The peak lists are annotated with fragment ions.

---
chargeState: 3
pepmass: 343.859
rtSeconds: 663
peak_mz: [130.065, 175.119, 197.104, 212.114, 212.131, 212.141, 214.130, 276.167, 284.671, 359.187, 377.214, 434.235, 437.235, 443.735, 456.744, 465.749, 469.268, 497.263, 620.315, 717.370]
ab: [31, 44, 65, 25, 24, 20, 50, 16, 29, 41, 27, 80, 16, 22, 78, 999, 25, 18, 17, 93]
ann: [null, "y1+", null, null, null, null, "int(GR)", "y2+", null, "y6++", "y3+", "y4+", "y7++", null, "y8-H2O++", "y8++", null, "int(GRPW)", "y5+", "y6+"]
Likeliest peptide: VGRPWGTTR, probability 99%
Mods: none; Calculated mass: 1028.5516 Da; Measured neutral mass: 1028.555 Da; Stretches of unproven order: none

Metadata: The sample comes from Homo sapiens. Experimental condition: strain: U2OS; material: cells; method: Q Exactive HF; fraction: F6. Digestion was done with trypsin. For these spectra the fragmentation method was HCD.